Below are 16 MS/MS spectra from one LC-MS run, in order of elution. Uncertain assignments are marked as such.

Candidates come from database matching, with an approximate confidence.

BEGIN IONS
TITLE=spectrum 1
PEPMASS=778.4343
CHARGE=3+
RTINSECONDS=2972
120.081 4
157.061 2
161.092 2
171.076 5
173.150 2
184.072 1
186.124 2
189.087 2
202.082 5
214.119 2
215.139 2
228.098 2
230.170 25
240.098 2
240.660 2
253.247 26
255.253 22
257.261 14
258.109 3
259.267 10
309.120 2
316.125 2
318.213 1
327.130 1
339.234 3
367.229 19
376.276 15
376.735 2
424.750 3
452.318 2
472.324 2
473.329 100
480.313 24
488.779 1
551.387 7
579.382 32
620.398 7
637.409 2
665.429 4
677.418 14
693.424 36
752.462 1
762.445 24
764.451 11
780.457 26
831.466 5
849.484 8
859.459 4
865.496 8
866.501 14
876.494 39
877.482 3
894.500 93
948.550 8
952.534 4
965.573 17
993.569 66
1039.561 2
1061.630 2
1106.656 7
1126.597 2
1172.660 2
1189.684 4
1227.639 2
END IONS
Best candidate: (+229.16)-HLVNSNVITSSSTSGFPK(+229.16)
How sure: 99%
Annotation: 376.276 -> y1+, 473.329 -> y2+, 620.398 -> y3+, 677.418 -> y4+, 764.451 -> y5+, 865.496 -> y6+, 952.534 -> y7+, 1039.561 -> y8+, 1126.597 -> y9+, 1227.639 -> y10+, 367.229 -> b1+, 480.313 -> b2+, 240.660 -> b2++, 579.382 -> b3+, 693.424 -> b4+, 780.457 -> b5+, 894.500 -> b6+, 993.569 -> b7+, 1106.656 -> b8+, 762.445 -> b5-H2O+, 876.494 -> b6-H2O+, 488.779 -> b7-NH3++, 1189.684 -> b9-H2O+, 339.234 -> a1+, 452.318 -> a2+, 551.387 -> a3+, 665.429 -> a4+, 752.462 -> a5+, 866.501 -> a6+, 965.573 -> a7+, 161.092 -> internal TS-CO, 171.076 -> internal TS-H2O, 184.072 -> internal NS-H2O, 186.124 -> internal VN-CO, 189.087 -> internal TS, 202.082 -> internal NS, 214.119 -> internal VN, 215.139 -> internal IT, 316.125 -> internal NSN, 120.081 -> immonium F, 230.170 -> whole tag

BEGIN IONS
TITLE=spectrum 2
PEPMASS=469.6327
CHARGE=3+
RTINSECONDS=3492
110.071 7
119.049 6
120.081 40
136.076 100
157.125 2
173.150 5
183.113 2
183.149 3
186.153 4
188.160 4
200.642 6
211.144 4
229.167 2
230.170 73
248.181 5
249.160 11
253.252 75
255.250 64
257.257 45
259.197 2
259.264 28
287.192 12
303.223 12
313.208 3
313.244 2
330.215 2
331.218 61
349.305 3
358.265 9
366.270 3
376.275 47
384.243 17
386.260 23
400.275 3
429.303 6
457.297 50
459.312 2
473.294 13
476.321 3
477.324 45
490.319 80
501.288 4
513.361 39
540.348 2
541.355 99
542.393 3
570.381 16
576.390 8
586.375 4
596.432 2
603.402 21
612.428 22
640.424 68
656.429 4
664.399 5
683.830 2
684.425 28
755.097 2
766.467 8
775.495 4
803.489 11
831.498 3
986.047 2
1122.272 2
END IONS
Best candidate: (+229.16)-GVAINFVTK(+229.16)
How sure: 99%
Annotation: 376.275 -> y1+, 477.324 -> y2+, 576.390 -> y3+, 287.192 -> b1+, 386.260 -> b2+, 457.297 -> b3+, 570.381 -> b4+, 684.425 -> b5+, 831.498 -> b6+, 459.312 -> y2-H2O+, 259.197 -> a1+, 358.265 -> a2+, 429.303 -> a3+, 656.429 -> a5+, 120.081 -> immonium F, 230.170 -> whole tag

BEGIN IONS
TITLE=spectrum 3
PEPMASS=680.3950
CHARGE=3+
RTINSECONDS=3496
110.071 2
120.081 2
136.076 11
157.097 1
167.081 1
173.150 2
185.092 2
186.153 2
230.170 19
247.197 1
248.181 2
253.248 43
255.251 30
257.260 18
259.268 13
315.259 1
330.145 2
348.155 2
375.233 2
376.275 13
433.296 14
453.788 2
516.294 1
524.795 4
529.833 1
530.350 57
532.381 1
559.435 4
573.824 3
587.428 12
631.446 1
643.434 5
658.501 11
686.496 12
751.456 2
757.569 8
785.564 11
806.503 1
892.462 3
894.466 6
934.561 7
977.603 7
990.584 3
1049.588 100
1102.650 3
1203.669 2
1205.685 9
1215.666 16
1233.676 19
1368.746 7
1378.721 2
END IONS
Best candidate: [+229.1629]-K[+229.1629]VVC[+45.9877]DPSYLPGK[+229.1629]
How sure: 90%
Annotation: 376.275 -> y1+, 433.296 -> y2+, 530.350 -> y3+, 643.434 -> y4+, 806.503 -> y5+, 990.584 -> y7+, 587.428 -> b1+, 686.496 -> b2+, 785.564 -> b3+, 934.561 -> b4+, 1049.588 -> b5+, 573.824 -> b6++, 1233.676 -> b7+, 516.294 -> b5-H2O++, 1215.666 -> b7-H2O+, 1378.721 -> b8-H2O+, 559.435 -> a1+, 658.501 -> a2+, 757.569 -> a3+, 1205.685 -> a7+, 157.097 -> internal PS-CO, 167.081 -> internal PS-H2O, 185.092 -> internal PS, 330.145 -> internal PSY-H2O, 348.155 -> internal PSY, 136.076 -> immonium Y, 230.170 -> whole tag

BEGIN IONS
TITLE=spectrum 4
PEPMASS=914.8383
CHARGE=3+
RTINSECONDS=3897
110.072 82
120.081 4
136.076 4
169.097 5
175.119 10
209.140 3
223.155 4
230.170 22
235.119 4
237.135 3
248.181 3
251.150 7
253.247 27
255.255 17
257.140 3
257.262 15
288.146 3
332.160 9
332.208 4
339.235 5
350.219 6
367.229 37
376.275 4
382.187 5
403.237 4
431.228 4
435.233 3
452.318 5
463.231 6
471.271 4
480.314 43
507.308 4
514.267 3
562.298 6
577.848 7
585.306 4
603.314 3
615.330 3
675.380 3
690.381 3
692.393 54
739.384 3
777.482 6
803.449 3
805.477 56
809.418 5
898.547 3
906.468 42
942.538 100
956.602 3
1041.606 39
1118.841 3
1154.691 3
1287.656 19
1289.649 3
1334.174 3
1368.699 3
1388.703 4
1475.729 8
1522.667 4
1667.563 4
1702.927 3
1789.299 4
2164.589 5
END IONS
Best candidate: (+229.16)-HIPDLHVLISTPFHPAYVTAER
How sure: 99%
Annotation: 175.119 -> y1+, 809.418 -> y7+, 906.468 -> y8+, 1287.656 -> y11+, 1388.703 -> y12+, 1475.729 -> y13+, 367.229 -> b1+, 480.314 -> b2+, 692.393 -> b4+, 805.477 -> b5+, 942.538 -> b6+, 1041.606 -> b7+, 1154.691 -> b8+, 577.848 -> b8++, 339.235 -> a1+, 452.318 -> a2+, 777.482 -> a5+, 169.097 -> internal PA, 209.140 -> internal HV-CO, 223.155 -> internal LH-CO, 235.119 -> internal HP, 237.135 -> internal HV, 251.150 -> internal LH, 332.160 -> internal PAY, 350.219 -> internal LHV, 382.187 -> internal PFH, 431.228 -> internal PAYV, 463.231 -> internal PDLH, 562.298 -> internal PDLHV, 603.314 -> internal PAYVTA, 675.380 -> internal PDLHVL, 110.072 -> immonium H, 120.081 -> immonium F, 136.076 -> immonium Y, 230.170 -> whole tag

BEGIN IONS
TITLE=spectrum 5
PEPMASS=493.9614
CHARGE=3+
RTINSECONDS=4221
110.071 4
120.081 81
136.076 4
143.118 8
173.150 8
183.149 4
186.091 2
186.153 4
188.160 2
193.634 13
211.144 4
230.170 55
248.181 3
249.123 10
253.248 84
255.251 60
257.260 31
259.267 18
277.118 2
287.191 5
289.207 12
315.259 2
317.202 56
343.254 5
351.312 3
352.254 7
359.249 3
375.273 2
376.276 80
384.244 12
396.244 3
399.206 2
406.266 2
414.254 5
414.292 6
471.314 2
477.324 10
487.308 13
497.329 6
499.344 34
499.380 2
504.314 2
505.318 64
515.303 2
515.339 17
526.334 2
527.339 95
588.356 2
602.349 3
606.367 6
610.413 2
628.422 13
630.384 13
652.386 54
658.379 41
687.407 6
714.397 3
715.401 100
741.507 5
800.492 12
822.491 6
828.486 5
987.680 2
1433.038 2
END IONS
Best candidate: (+229.16)-SPLMGIFEK(+229.16)
How sure: 80%
Other candidates: (+229.16)-SPLMGLFEK(+229.16) (20%)
Annotation (first sequence): 376.276 -> y1+, 505.318 -> y2+, 652.386 -> y3+, 822.491 -> y5+, 317.202 -> b1+, 414.254 -> b2+, 527.339 -> b3+, 658.379 -> b4+, 715.401 -> b5+, 828.486 -> b6+, 359.249 -> y1-NH3+, 487.308 -> y2-H2O+, 396.244 -> b2-H2O+, 289.207 -> a1+, 499.344 -> a3+, 630.384 -> a4+, 687.407 -> a5+, 800.492 -> a6+, 183.149 -> internal PL-CO, 211.144 -> internal PL, 249.123 -> internal FE-CO, 277.118 -> internal FE, 399.206 -> internal PLMG, 120.081 -> immonium F, 230.170 -> whole tag

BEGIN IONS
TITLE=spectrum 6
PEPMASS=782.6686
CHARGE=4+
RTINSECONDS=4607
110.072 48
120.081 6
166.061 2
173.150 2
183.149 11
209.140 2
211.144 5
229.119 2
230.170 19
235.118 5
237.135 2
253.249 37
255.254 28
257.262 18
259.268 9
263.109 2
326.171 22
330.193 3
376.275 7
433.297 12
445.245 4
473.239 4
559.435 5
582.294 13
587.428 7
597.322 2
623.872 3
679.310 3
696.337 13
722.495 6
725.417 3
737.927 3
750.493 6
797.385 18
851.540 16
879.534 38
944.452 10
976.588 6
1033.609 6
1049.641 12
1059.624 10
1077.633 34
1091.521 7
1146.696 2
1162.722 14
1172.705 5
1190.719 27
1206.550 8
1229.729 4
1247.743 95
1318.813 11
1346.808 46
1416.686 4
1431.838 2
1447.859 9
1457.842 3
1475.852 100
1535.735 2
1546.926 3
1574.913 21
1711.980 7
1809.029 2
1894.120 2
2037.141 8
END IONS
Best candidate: [+229.1629]-K[+229.1629]YEPTIGVEVHPLDFFTNC[+45.9877]GK[+229.1629]
How sure: 90%
Annotation: 376.275 -> y1+, 433.297 -> y2+, 582.294 -> y3+, 696.337 -> y4+, 797.385 -> y5+, 944.452 -> y6+, 1091.521 -> y7+, 1206.550 -> y8+, 1416.686 -> y10+, 587.428 -> b1+, 750.493 -> b2+, 879.534 -> b3+, 976.588 -> b4+, 1077.633 -> b5+, 1190.719 -> b6+, 1247.743 -> b7+, 1346.808 -> b8+, 1475.852 -> b9+, 1574.913 -> b10+, 1711.980 -> b11+, 1809.029 -> b12+, 2037.141 -> b14+, 679.310 -> y4-NH3+, 1535.735 -> y11-H2O+, 1059.624 -> b5-H2O+, 1172.705 -> b6-H2O+, 1229.729 -> b7-H2O+, 1457.842 -> b9-H2O+, 559.435 -> a1+, 722.495 -> a2+, 851.540 -> a3+, 1049.641 -> a5+, 1162.722 -> a6+, 1318.813 -> a8+, 1447.859 -> a9+, 1546.926 -> a10+, 183.149 -> internal PL-CO, 209.140 -> internal VH-CO, 211.144 -> internal PL, 229.119 -> internal VE, 235.118 -> internal HP, 237.135 -> internal VH, 326.171 -> internal PLD, 473.239 -> internal PLDF, 597.322 -> internal PTIGVE, 110.072 -> immonium H, 120.081 -> immonium F, 230.170 -> whole tag

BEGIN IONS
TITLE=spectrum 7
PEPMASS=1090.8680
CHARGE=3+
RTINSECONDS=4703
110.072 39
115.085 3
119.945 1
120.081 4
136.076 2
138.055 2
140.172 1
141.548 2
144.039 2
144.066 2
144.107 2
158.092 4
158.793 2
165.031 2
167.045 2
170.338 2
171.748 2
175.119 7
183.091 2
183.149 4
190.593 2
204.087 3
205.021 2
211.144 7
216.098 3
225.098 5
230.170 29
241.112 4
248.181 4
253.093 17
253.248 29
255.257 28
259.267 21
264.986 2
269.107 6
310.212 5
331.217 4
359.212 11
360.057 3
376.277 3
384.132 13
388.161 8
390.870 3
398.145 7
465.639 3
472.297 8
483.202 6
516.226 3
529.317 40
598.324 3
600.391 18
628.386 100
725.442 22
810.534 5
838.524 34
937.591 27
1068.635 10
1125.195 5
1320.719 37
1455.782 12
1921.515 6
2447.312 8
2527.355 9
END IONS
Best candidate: [+229.1629]-ELGVPIVMHDYLTGGFTANTTLSHYC[+45.9877]R
How sure: 90%
Annotation: 175.119 -> y1+, 359.212 -> b1+, 472.297 -> b2+, 529.317 -> b3+, 628.386 -> b4+, 725.442 -> b5+, 838.524 -> b6+, 937.591 -> b7+, 1068.635 -> b8+, 1320.719 -> b10+, 158.092 -> y1-NH3+, 331.217 -> a1+, 600.391 -> a4+, 810.534 -> a6+, 183.149 -> internal PI-CO, 211.144 -> internal PI, 216.098 -> internal NT, 225.098 -> internal SH, 241.112 -> internal MH-CO, 253.093 -> internal HD, 269.107 -> internal MH, 310.212 -> internal VPI, 384.132 -> internal MHD, 388.161 -> internal SHY, 483.202 -> internal VMHD, 110.072 -> immonium H, 120.081 -> immonium F, 136.076 -> immonium Y, 230.170 -> whole tag

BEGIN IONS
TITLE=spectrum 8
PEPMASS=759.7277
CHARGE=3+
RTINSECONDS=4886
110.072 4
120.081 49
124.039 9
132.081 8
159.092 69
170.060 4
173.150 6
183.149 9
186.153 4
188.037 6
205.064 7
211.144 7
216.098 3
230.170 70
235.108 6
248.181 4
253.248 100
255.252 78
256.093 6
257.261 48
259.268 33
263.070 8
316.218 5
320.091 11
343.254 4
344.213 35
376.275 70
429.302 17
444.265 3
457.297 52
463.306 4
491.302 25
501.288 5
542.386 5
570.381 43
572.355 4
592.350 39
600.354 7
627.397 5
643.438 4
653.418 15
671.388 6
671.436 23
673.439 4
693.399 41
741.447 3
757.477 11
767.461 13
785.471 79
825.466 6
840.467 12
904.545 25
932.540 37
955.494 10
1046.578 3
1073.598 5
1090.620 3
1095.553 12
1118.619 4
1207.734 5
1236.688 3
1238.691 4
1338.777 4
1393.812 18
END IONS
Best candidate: (+229.16)-NLLTNFWGM(+15.99)DFTTDK(+229.16)
How sure: 99%
Annotation: 376.275 -> y1+, 491.302 -> y2+, 592.350 -> y3+, 693.399 -> y4+, 840.467 -> y5+, 955.494 -> y6+, 344.213 -> b1+, 457.297 -> b2+, 570.381 -> b3+, 785.471 -> b5+, 932.540 -> b6+, 1118.619 -> b7+, 1095.553 -> y8-CH4SO+, 653.418 -> b4-H2O+, 767.461 -> b5-H2O+, 316.218 -> a1+, 429.302 -> a2+, 542.386 -> a3+, 757.477 -> a5+, 904.545 -> a6+, 1090.620 -> a7+, 205.064 -> internal GM(+15.99), 216.098 -> internal TN, 263.070 -> internal M(+15.99)D, 320.091 -> internal GM(+15.99)D, 120.081 -> immonium F, 159.092 -> immonium W, 230.170 -> whole tag

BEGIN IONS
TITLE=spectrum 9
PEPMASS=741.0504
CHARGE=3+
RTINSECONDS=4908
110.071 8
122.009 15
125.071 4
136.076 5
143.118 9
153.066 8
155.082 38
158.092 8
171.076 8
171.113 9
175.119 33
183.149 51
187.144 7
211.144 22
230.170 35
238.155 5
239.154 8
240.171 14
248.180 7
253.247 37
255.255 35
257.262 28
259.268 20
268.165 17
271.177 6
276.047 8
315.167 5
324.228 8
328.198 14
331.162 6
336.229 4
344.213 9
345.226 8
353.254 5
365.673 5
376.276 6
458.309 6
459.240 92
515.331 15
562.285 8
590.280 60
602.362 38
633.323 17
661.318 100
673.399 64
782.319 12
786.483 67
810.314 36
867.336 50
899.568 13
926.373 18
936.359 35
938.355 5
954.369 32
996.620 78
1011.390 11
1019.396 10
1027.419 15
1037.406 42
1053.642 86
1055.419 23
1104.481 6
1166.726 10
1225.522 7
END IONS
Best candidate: [+229.1629]-NDMAC[+45.9877]GSTIGPILASGIGIR
How sure: 90%
Annotation: 175.119 -> y1+, 345.226 -> y3+, 458.309 -> y4+, 515.331 -> y5+, 602.362 -> y6+, 673.399 -> y7+, 786.483 -> y8+, 899.568 -> y9+, 996.620 -> y10+, 1053.642 -> y11+, 1166.726 -> y12+, 344.213 -> b1+, 459.240 -> b2+, 590.280 -> b3+, 661.318 -> b4+, 810.314 -> b5+, 867.336 -> b6+, 954.369 -> b7+, 1055.419 -> b8+, 1225.522 -> b10+, 158.092 -> y1-NH3+, 271.177 -> y2-NH3+, 328.198 -> y3-NH3+, 936.359 -> b7-H2O+, 1037.406 -> b8-H2O+, 562.285 -> a3+, 633.323 -> a4+, 782.319 -> a5+, 926.373 -> a7+, 1027.419 -> a8+, 143.118 -> internal IG-CO, 155.082 -> internal GP, 171.113 -> internal IG, 183.149 -> internal PI-CO, 211.144 -> internal PI, 268.165 -> internal IGP, 315.167 -> internal SGIG, 324.228 -> internal PIL, 230.170 -> whole tag

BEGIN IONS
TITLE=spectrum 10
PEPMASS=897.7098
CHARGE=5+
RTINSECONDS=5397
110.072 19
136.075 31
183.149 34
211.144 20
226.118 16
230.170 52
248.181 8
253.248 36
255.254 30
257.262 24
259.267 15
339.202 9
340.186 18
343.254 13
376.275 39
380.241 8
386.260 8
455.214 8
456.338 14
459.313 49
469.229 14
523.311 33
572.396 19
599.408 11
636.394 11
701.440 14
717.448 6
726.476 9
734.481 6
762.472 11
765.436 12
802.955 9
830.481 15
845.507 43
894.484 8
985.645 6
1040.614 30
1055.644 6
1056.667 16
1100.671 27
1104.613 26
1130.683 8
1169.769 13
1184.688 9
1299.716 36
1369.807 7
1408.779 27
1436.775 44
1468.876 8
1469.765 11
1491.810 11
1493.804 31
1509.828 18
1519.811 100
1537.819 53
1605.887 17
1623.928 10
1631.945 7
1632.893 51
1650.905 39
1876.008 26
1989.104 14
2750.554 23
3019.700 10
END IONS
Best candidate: (+229.16)-LLFGGQPLEDHTIPQIYGAIK(+229.16)PTAVYVPLEEIM(+15.99)K(+229.16)
How sure: 99%
Annotation: 376.275 -> y1+, 523.311 -> y2+, 636.394 -> y3+, 765.436 -> y4+, 894.484 -> y5+, 1104.613 -> y7+, 343.254 -> b1+, 456.338 -> b2+, 717.448 -> b5+, 845.507 -> b6+, 1055.644 -> b8+, 1184.688 -> b9+, 1299.716 -> b10+, 1436.775 -> b11+, 1537.819 -> b12+, 1650.905 -> b13+, 1876.008 -> b15+, 1989.104 -> b16+, 2750.554 -> b21+, 3019.700 -> b24+, 459.313 -> y2-CH4SO+, 572.396 -> y3-CH4SO+, 701.440 -> y4-CH4SO+, 830.481 -> y5-CH4SO+, 1040.614 -> y7-CH4SO+, 1519.811 -> b12-H2O+, 1632.893 -> b13-H2O+, 1408.779 -> a11+, 1509.828 -> a12+, 183.149 -> internal PL-CO, 211.144 -> internal PL, 226.118 -> internal QP, 339.202 -> internal QPL, 340.186 -> internal PLE, 455.214 -> internal PLED, 469.229 -> internal PLEE, 599.408 -> internal GAIK(+229.16), 110.072 -> immonium H, 136.075 -> immonium Y, 230.170 -> whole tag

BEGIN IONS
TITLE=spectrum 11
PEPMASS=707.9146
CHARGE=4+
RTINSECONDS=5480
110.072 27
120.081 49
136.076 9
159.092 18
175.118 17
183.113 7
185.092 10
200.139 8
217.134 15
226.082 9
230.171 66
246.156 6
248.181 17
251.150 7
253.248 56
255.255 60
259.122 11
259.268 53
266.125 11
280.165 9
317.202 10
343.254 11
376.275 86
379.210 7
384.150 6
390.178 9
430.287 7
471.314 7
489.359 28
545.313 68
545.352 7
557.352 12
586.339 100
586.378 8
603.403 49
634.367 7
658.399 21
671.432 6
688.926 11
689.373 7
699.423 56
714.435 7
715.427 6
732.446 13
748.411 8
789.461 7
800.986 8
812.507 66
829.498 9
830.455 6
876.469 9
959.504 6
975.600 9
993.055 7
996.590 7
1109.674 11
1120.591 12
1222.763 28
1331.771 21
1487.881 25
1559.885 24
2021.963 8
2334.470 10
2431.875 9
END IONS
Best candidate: (+229.16)-LQDILPSIIHQLGPDNLENLK(+229.16)
How sure: 99%
Annotation: 376.275 -> y1+, 489.359 -> y2+, 603.403 -> y3+, 732.446 -> y4+, 343.254 -> b1+, 471.314 -> b2+, 586.339 -> b3+, 699.423 -> b4+, 812.507 -> b5+, 996.590 -> b7+, 1109.674 -> b8+, 1222.763 -> b9+, 1487.881 -> b11+, 800.986 -> b12++, 829.498 -> b13++, 586.378 -> y3-NH3+, 714.435 -> y4-H2O+, 671.432 -> a4+, 185.092 -> internal PS, 251.150 -> internal IH, 266.125 -> internal HQ, 379.210 -> internal IHQ, 384.150 -> internal GPDN, 110.072 -> immonium H, 230.171 -> whole tag

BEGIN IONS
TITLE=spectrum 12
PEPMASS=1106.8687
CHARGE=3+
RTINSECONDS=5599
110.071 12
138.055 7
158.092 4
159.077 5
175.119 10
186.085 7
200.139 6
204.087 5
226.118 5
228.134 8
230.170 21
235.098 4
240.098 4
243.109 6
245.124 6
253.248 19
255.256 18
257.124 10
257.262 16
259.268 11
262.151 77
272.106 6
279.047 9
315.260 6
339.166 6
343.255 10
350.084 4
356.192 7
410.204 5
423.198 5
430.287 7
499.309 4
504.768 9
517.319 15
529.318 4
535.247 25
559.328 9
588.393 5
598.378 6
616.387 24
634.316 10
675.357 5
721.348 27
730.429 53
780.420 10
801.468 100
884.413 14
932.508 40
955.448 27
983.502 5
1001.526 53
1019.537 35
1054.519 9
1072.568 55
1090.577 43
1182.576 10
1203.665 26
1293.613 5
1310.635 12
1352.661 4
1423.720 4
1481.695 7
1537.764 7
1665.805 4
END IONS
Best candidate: [+229.1629]-ISSVNAMSALC[+45.9877]EATGANIQQVAYSVGTDSR
How sure: 90%
Annotation: 175.119 -> y1+, 262.151 -> y2+, 535.247 -> y5+, 634.316 -> y6+, 721.348 -> y7+, 884.413 -> y8+, 955.448 -> y9+, 1054.519 -> y10+, 1182.576 -> y11+, 1310.635 -> y12+, 1423.720 -> y13+, 1537.764 -> y14+, 343.255 -> b1+, 430.287 -> b2+, 517.319 -> b3+, 616.387 -> b4+, 730.429 -> b5+, 801.468 -> b6+, 932.508 -> b7+, 1019.537 -> b8+, 1090.577 -> b9+, 1203.665 -> b10+, 1352.661 -> b11+, 1481.695 -> b12+, 158.092 -> y1-NH3+, 245.124 -> y2-NH3+, 1293.613 -> y12-NH3+, 499.309 -> b3-H2O+, 598.378 -> b4-H2O+, 1001.526 -> b8-H2O+, 1072.568 -> b9-H2O+, 315.260 -> a1+, 588.393 -> a4+, 159.077 -> internal SA, 200.139 -> internal NI-CO, 228.134 -> internal NI, 243.109 -> internal GAN, 257.124 -> internal QQ, 279.047 -> internal C[+45.9877]E, 350.084 -> internal C[+45.9877]EA, 356.192 -> internal NIQ, 230.170 -> whole tag

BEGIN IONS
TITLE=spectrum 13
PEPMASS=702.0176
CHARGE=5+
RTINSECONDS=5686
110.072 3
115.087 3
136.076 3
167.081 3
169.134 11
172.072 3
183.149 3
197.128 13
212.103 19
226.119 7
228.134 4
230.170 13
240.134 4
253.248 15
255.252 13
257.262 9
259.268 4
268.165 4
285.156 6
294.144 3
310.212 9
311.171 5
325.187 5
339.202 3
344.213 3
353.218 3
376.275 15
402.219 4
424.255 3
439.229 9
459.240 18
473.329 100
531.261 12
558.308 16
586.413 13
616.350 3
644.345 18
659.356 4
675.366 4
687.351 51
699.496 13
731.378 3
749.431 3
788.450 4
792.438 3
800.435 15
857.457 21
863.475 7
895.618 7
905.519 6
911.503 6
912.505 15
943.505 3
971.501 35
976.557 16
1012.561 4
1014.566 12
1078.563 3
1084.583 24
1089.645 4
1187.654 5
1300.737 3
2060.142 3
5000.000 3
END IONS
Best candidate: (+229.16)-NDVELGNLLAGVTIAHGGVLPNINPVLLPK(+229.16)
How sure: 90%
Annotation: 376.275 -> y1+, 473.329 -> y2+, 586.413 -> y3+, 699.496 -> y4+, 895.618 -> y6+, 344.213 -> b1+, 459.240 -> b2+, 558.308 -> b3+, 687.351 -> b4+, 800.435 -> b5+, 857.457 -> b6+, 971.501 -> b7+, 1084.583 -> b8+, 2060.142 -> b19+, 659.356 -> a4+, 943.505 -> a7+, 169.134 -> internal PV-CO, 172.072 -> internal GN, 197.128 -> internal PV, 212.103 -> internal PN, 228.134 -> internal NL, 285.156 -> internal LGN, 310.212 -> internal VLP, 311.171 -> internal NPV, 325.187 -> internal LPN, 424.255 -> internal VLPN, 439.229 -> internal PNIN, 110.072 -> immonium H, 230.170 -> whole tag

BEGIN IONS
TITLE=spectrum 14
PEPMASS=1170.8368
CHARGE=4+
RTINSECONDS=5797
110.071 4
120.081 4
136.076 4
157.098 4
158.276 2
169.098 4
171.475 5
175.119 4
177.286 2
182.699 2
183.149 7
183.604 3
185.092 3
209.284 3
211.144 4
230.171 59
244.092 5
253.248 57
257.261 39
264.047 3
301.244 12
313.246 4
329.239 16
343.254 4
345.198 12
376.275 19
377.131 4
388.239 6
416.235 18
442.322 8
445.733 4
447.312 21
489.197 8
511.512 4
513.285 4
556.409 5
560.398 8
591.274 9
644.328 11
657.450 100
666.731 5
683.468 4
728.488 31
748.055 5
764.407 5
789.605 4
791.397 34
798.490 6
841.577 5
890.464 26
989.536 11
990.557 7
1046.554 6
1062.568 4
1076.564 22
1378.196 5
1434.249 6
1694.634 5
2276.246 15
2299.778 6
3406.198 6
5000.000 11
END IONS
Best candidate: [+229.1629]-DAPMFVVGVNENEYK[+229.1629]PEFDIISNASC[+45.9877]TTNC[+45.9877]LAPLAK[+229.1629]
How sure: 90%
Annotation: 376.275 -> y1+, 447.312 -> y2+, 560.398 -> y3+, 657.450 -> y4+, 728.488 -> y5+, 841.577 -> y6+, 345.198 -> b1+, 416.235 -> b2+, 513.285 -> b3+, 644.328 -> b4+, 791.397 -> b5+, 890.464 -> b6+, 989.536 -> b7+, 1046.554 -> b8+, 1076.564 -> b15++, 388.239 -> a2+, 157.098 -> internal VG, 169.098 -> internal AP, 183.149 -> internal PL-CO, 211.144 -> internal PL, 244.092 -> internal NE, 264.047 -> internal NC[+45.9877], 377.131 -> internal NC[+45.9877]L, 489.197 -> internal PEFD, 120.081 -> immonium F, 136.076 -> immonium Y, 230.171 -> whole tag

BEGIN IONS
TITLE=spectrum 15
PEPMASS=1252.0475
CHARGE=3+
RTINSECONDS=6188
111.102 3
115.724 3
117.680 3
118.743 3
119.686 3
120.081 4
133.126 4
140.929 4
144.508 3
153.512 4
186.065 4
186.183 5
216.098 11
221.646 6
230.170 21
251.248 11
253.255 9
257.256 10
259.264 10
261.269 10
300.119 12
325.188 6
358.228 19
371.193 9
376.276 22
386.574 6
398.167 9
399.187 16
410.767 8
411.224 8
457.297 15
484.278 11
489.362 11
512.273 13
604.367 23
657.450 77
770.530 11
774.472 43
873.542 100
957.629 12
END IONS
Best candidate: (+229.16)-QVFLGVPANDAAATSGGFIPSDVLISQVLPAIK(+229.16)
How sure: 90%
Annotation: 376.276 -> y1+, 489.362 -> y2+, 657.450 -> y4+, 770.530 -> y5+, 358.228 -> b1+, 457.297 -> b2+, 604.367 -> b3+, 774.472 -> b5+, 873.542 -> b6+, 216.098 -> internal SQ, 300.119 -> internal PSD, 325.188 -> internal GVPA, 398.167 -> internal PAND, 399.187 -> internal PSDV, 512.273 -> internal PSDVL, 120.081 -> immonium F, 230.170 -> whole tag

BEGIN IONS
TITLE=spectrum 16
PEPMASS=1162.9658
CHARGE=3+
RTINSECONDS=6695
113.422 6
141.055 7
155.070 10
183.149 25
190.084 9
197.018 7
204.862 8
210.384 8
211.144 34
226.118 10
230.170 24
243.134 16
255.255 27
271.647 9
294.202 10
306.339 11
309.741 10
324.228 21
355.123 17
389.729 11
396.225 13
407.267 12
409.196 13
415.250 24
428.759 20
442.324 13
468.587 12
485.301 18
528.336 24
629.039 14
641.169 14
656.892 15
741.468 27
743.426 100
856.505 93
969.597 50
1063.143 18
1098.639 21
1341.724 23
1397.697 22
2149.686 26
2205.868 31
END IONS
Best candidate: [+229.1629]-GQITNILEENVVQPLLVSTSAITLATEC[+45.9877]VR
How sure: 90%
Annotation: 415.250 -> b2+, 528.336 -> b3+, 743.426 -> b5+, 856.505 -> b6+, 969.597 -> b7+, 1098.639 -> b8+, 1341.724 -> b10+, 183.149 -> internal PL-CO, 211.144 -> internal PL, 226.118 -> internal QP, 243.134 -> internal LE, 324.228 -> internal PLL, 230.170 -> whole tag

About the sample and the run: Sample species: Lathyrus oleraceus subsp. oleraceus. Experimental condition: material: seed protein isolate. For digestion, trypsin was used. Data were collected on Q Exactive.